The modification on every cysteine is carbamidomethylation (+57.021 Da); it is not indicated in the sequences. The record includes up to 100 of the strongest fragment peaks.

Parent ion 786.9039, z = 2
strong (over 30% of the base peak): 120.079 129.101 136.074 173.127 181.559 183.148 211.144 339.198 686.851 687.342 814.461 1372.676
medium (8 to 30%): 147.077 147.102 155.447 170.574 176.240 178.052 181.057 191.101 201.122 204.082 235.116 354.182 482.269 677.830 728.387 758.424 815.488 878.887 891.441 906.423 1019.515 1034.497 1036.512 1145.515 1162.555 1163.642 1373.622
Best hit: SIPLQGAFNYKYTA (very strong, 99%)
Chemical formula: C74H109N17O21
Mass error: -3.3 ppm
Intensity explained: 55%
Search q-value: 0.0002
Neutral mass: 1571.793 Da
Order not shown by the fragments: S1-I2, P3-L4, G6-A7, N9-Y10, K11-Y12, T13-A14
Identified fragments:
| m/z | ion |
|---|---|
| 120.079 | Imm-F |
| 136.074 | Imm-Y |
| 173.127 | a2+ |
| 183.148 | internal IP-CO |
| 191.101 | y2+ |
| 201.122 | b2+ |
| 211.144 | internal IP |
| 482.269 | y4+ |
| 677.830 | y12-H2O++ |
| 686.851 | y12++ |
| 814.461 | b8+ |
| 906.423 | y7+ |
| 1034.497 | y9+ |
| 1145.515 | y10-NH3+ |
| 1162.555 | y10+ |
| 1372.676 | y12+ |

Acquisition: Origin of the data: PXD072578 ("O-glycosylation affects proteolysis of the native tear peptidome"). The material is from Homo sapiens. Endogenous (native) tear fluid peptides were profiled to characterise circulating O-glycopeptides and how O-glycan proximity affects proteolytic cleavage. Tear fluid from two individual donors and one pooled sample was analysed label-free without enzymatic digestion. Recorded for this sample: material: tear fluid; extract: endogenous peptides (10 kDa filtrate). Was there a digestion step? No, the peptides were measured without protease treatment. Acquisition details: instrument Orbitrap Eclipse, fragmentation HCD.